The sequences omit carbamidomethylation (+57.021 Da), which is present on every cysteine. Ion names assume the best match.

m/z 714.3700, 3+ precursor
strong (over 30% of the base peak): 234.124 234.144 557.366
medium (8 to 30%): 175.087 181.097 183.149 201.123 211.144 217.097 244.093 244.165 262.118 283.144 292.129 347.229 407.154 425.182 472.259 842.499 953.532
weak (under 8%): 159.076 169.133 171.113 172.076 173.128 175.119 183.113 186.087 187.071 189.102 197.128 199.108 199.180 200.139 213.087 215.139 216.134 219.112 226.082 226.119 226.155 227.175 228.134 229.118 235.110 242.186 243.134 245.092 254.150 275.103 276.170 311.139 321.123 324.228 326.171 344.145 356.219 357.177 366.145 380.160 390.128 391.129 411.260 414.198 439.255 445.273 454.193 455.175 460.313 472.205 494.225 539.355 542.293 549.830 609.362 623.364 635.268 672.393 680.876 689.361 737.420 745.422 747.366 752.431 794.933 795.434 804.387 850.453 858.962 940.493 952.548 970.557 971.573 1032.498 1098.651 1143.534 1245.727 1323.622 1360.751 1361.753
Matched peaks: 234.144 -> y2 +SK, 347.229 -> y3 +I, 460.313 -> y4 +L, 557.366 -> y5 +P, 672.393 -> y6 +D, 842.499 -> y8 +GI, 970.557 -> y9 +Q, 1098.651 -> y10 +K, 549.830 -> y10^2, 1245.727 -> y11 +F, 623.364 -> y11^2, 1360.751 -> y12 +D, 680.876 -> y12^2, 737.420 -> y13^2 +I, 794.933 -> y14^2 +D, 858.962 -> y15^2 +Q, 940.493 -> y16^2 +Y, 262.118 -> b2 +NF, 425.182 -> b3 +Y, 216.134 -> y2-H2O, 539.355 -> y5-H2O, 952.548 -> y9-H2O, 953.532 -> y9-NH3, 850.453 -> y15-NH3^2, 245.092 -> b2-NH3, 234.124 -> a2, 171.113 -> GI internal, 173.128 -> IS-CO internal, 183.113 -> IS-H2O internal, 183.149 -> PL-CO internal, 186.087 -> QG internal, 199.180 -> LI-CO internal, 201.123 -> IS internal, 211.144 -> PL internal, 213.087 -> DP internal, 227.175 -> LI internal, 229.118 -> DI internal, 244.093 -> QD internal, 276.170 -> FK internal, 283.144 -> FY-CO internal, 292.129 -> YQ internal, 311.139 -> FY internal, 324.228 -> PLI internal, 326.171 -> IDP internal, 344.145 -> DID internal, 357.177 -> QDI internal, 407.154 -> YQD internal, 411.260 -> PLIS internal, 414.198 -> QGID internal, 439.255 -> IDPL internal, 472.205 -> QDID internal, 795.434 -> y14^2 13C, 1361.753 -> y12 13C
Top candidate: NFYQDIDFKQGIDPLISK (secure, 99%)
Calculated monoisotopic mass: 2140.0841 Da
Mass error: +1.9 ppm
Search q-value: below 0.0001
Source protein: Nucleotide-binding protein VSAL_I1728 (VSAL_I1728, B6EN03)
Organism: Aliivibrio salmonicida
Order not fixed by the main ion series: N1-F2, G11-I12, S17-K18

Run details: Biological source: Aliivibrio salmonicida LFI1238. Sample details: strain: LFI1238; medium: minimal medium with 1% beta-chitin as sole carbon source; time: mid-exponential phase. Protease: trypsin. Instrument: Q Exactive; fragmentation: HCD.